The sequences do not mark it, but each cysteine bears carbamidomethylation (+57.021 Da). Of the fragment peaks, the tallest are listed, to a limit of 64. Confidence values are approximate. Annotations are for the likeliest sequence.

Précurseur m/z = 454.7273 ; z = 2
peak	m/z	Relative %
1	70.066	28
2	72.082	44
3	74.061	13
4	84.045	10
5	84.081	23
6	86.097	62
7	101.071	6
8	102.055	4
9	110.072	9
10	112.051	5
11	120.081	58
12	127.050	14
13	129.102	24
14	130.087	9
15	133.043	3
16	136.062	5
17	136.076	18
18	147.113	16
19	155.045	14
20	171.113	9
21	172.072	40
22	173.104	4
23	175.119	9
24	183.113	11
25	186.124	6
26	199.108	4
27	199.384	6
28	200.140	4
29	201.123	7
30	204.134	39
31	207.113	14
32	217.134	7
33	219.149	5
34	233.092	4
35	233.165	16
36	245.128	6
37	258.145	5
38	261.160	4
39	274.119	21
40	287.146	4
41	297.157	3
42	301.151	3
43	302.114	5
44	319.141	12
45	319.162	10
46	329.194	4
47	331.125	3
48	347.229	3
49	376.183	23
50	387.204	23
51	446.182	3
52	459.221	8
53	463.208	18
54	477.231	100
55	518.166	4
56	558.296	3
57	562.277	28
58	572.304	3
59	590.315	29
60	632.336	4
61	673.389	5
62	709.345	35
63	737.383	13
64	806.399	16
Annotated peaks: [(147.113, "y1"), (204.134, "y2"), (319.162, "y3"), (376.183, "y4"), (477.231, "y5"), (590.315, "y6"), (737.383, "y7"), (172.072, "b2"), (319.141, "b3"), (129.102, "y1-H2O"), (130.087, "y1-NH3"), (186.124, "y2-H2O"), (301.151, "y3-H2O"), (459.221, "y5-H2O"), (572.304, "y6-H2O"), (287.146, "y6-NH3^2"), (155.045, "b2-NH3"), (302.114, "b3-NH3"), (233.165, "internal FI-CO"), (261.160, "internal FI"), (331.125, "internal TGDG"), (74.061, "imm T"), (84.081, "imm K-NH3"), (86.097, "imm L/I"), (120.081, "imm F")]
Candidate sequences:
1) GNFITGDGK	high, 99%
Mods: none
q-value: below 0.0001
Order not fixed by the main ion series: G1-N2
Likely interfering peptide: TPFVCGAR [z=2] - y1 175.119, b2 199.108, y4 463.208, y5 562.277, y6 709.345, y7 806.399

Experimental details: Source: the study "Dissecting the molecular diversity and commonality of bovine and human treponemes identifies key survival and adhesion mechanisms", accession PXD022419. Digestion of the proteins employed trypsin. The spectra were recorded on Q Exactive.